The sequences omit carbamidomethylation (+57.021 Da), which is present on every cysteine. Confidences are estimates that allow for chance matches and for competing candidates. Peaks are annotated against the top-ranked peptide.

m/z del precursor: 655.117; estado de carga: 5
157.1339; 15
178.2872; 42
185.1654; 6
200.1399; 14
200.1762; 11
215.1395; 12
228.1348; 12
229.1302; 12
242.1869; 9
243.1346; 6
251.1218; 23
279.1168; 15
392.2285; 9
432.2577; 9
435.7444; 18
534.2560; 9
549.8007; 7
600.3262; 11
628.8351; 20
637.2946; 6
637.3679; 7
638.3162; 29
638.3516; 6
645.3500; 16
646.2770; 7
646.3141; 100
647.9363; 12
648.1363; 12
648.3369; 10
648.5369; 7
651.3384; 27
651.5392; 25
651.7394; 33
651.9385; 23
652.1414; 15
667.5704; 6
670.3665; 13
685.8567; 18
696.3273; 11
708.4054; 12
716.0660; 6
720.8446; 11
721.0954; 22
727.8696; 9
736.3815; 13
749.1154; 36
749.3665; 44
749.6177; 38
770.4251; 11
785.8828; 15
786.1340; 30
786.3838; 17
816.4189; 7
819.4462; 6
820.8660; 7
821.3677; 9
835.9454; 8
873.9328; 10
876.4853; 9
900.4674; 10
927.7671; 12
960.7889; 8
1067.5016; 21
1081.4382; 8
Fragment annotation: {"y12²⁺": 670.37, "y14²⁺": 816.42, "y15²⁺": 873.93, "y24³⁺": 927.77, "y25³⁺": 960.79, "b2": 279.12, "b14²⁺": 820.87, "y2-H2O": 200.14, "a2": 251.12, "b14²⁺ M+1": 821.37}
Peptide: MFLVDSHCHLDGLDYESLHKDVDDVLAK (prob. 0.60)
Precursor neutral mass: 3270.549 Da

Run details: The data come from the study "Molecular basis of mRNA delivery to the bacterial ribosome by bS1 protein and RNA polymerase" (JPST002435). Organism of origin: Escherichia coli. Sample conditions: fraction: peptide SEC fraction 6. The proteins were cleaved with trypsin. Which instrument and fragmentation? Orbitrap Fusion Lumos and HCD.